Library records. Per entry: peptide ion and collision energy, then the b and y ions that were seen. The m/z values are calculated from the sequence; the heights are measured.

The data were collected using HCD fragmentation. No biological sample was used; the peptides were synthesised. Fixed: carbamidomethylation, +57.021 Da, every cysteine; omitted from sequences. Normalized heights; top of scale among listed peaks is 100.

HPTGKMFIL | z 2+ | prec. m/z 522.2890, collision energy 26
132.102 / 24 = y1
235.119 / 71 = b2
245.186 / 24 = y2
400.200 / 30 = b7(2+)
453.760 / 100 = y8(2+)
456.742 / 100 = b8(2+)
652.324 / 12 = b6
708.411 / 8 = y6
799.392 / 29 = b7
809.459 / 33 = y7
906.512 / 81 = y8
912.476 / 8 = b8

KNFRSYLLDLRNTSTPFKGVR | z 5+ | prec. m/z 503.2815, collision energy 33
175.119 / 27 = y1
230.156 / 7 = y4(2+)
243.145 / 2 = b2
274.187 / 3 = y2
303.690 / 2 = y5(2+)
331.209 / 65 = y3
352.216 / 48 = y6(2+)
398.709 / 3 = b6(2+)
402.740 / 3 = y7(2+)
446.256 / 1 = y8(2+)
455.251 / 9 = b7(2+)
459.265 / 100 = y12(3+)
469.602 / 2 = b11(3+)
496.780 / 2 = y9(2+)
497.607 / 3 = y13(3+)
511.793 / 5 = b8(2+)
535.302 / 5 = y14(3+)
541.298 / 6 = b13(3+)
553.801 / 2 = y10(2+)
569.306 / 25 = b9(2+)
570.309 / 11 = b14(3+)
572.997 / 3 = y15(3+)
603.992 / 3 = b15(3+)
606.372 / 26 = y5
627.351 / 2 = y16(3+)
656.362 / 3 = y17(3+)
688.394 / 2 = y12(2+)
703.425 / 25 = y6
745.907 / 2 = y13(2+)
796.410 / 1 = b6
802.449 / 2 = y14(2+)
811.444 / 2 = b13(2+)
854.960 / 2 = b14(2+)
891.505 / 3 = y8
905.484 / 4 = b15(2+)
909.494 / 2 = b7
1137.605 / 1 = b9

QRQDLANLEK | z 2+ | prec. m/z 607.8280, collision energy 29
147.113 / 66 = y1
276.155 / 47 = y2
389.239 / 11 = y3
413.712 / 53 = b7(2+)
470.254 / 17 = b8(2+)
528.253 / 34 = b4
534.775 / 16 = b9(2+)
574.320 / 12 = y5
641.337 / 12 = b5
687.404 / 33 = y6
712.374 / 50 = b6
826.417 / 84 = b7
939.501 / 54 = b8
1068.543 / 100 = b9

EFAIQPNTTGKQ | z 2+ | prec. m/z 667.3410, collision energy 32
147.076 / 9 = y1
275.171 / 6 = y2
277.118 / 32 = b2
332.193 / 12 = y3
348.155 / 43 = b3
373.196 / 2 = y7(2+)
433.241 / 16 = y4
461.239 / 6 = b4
534.288 / 9 = y5
589.298 / 2 = b5
648.331 / 6 = y6
745.384 / 100 = y7
873.442 / 10 = y8
986.527 / 8 = y9
1057.564 / 11 = y10

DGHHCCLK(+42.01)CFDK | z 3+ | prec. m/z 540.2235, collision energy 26
147.113 / 26 = y1
173.056 / 2 = b2
262.140 / 20 = y2
285.123 / 5 = y4(2+)
304.106 / 11 = b5(2+)
310.115 / 12 = b3
370.176 / 12 = y5(2+)
384.121 / 54 = b6(2+)
409.208 / 14 = y3
426.718 / 3 = y6(2+)
440.663 / 20 = b7(2+)
447.173 / 26 = b4
506.733 / 10 = y7(2+)
525.716 / 67 = b8(2+)
569.239 / 83 = y4
586.748 / 47 = y8(2+)
605.731 / 32 = b9(2+)
607.204 / 10 = b5
655.278 / 31 = y9(2+)
679.265 / 10 = b10(2+)
723.807 / 23 = y10(2+)
736.779 / 53 = b11(2+)
739.344 / 100 = y5
752.318 / 3 = y11(2+)
767.235 / 21 = b6
852.428 / 34 = y6
880.319 / 20 = b7
1012.459 / 15 = y7
1050.424 / 16 = b8

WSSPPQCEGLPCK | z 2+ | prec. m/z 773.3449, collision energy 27
147.113 / 2 = y1
274.119 / 4 = b2
307.143 / 2 = y2
361.151 / 3 = b3
404.196 / 33 = y3
517.280 / 2 = y4
544.747 / 9 = y9(2+)
574.302 / 4 = y5
593.273 / 100 = y10(2+)
636.789 / 21 = y11(2+)
703.344 / 3 = y6
863.375 / 4 = y7
991.434 / 3 = y8
1088.486 / 18 = y9
1142.494 / 5 = b10
1185.539 / 20 = y10
1272.571 / 8 = y11
1359.603 / 4 = y12

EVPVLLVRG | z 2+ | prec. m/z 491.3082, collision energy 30
229.118 / 8 = b2
232.140 / 2 = y2
331.209 / 7 = y3
377.253 / 100 = y7(2+)
444.293 / 21 = y4
557.377 / 69 = y5
656.445 / 18 = y6
753.498 / 55 = y7

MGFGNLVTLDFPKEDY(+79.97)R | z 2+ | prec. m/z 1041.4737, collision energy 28
175.119 / 10 = y1
418.149 / 67 = y2
507.202 / 8 = b5
533.176 / 10 = y3
620.286 / 24 = b6
682.300 / 7 = y10(2+)
719.354 / 25 = b7
873.909 / 7 = y14(2+)
887.366 / 64 = y6
947.443 / 10 = y15(2+)
1034.434 / 79 = y7
1048.513 / 8 = b10
1149.461 / 48 = y8
1262.545 / 31 = y9
1363.593 / 100 = y10
1462.661 / 39 = y11
1575.745 / 7 = y12
1664.799 / 9 = b15

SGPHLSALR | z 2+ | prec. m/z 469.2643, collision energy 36
145.061 / 3 = b2
175.119 / 27 = y1
242.114 / 4 = b3
288.203 / 3 = y2
348.711 / 46 = y6(2+)
359.240 / 6 = y3
379.172 / 15 = b4
397.238 / 17 = y7(2+)
425.748 / 9 = y8(2+)
446.272 / 68 = y4
492.257 / 5 = b5
559.356 / 100 = y5
579.289 / 2 = b6
650.326 / 4 = b7
696.415 / 49 = y6
793.468 / 6 = y7

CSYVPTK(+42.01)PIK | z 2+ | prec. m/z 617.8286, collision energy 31
147.113 / 5 = y1
248.070 / 20 = b2
357.250 / 22 = y3
363.231 / 5 = y6(2+)
411.133 / 45 = b3
510.202 / 4 = b4
527.355 / 6 = y4
628.403 / 3 = y5
725.456 / 100 = y6
824.524 / 18 = y7
987.587 / 15 = y8
1074.619 / 5 = y9